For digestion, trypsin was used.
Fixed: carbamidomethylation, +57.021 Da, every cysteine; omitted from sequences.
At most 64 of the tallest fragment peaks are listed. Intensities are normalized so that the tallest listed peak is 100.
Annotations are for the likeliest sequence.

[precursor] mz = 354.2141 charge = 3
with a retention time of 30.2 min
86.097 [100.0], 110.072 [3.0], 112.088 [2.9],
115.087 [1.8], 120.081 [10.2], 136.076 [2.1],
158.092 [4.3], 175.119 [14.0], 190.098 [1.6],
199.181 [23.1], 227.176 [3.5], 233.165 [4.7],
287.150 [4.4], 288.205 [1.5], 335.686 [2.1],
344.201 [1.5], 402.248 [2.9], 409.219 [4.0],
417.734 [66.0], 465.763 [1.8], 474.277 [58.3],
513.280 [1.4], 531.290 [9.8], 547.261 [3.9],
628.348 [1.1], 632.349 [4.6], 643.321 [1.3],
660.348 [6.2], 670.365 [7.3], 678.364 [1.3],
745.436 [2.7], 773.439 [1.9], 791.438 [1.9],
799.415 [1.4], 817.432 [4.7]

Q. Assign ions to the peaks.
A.
ion	m/z
L/I immonium	86.097
R-NH3 immonium	112.088
F immonium	120.081
y1-NH3	158.092
y1	175.119
a2	199.181
b2	227.176
y2	288.205
y5-NH3^2+	335.686
y5^2+	344.201
y3	402.248
y6-NH3^2+	409.219
y6^2+	417.734
y7-NH3^2+	465.763
y7^2+	474.277
y4-H2O	513.280
y4	531.290
internal-FREN	547.261
y5-NH3	670.365
a6	745.436
b6	773.439
y6-NH3	817.432

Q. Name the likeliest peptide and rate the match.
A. LLFRENLR
Match confidence: 99%

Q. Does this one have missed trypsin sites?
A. 1 skipped, after R4.

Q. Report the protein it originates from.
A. Developmental regulator flbA (SMACR_00901, A0A8S8ZN86), residues 619 to 626; number of other genes with the same peptide: 1.

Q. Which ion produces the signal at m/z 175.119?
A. The ion y1 gives the peak at m/z 175.119; it corresponds to the last residue (R), charge 1+.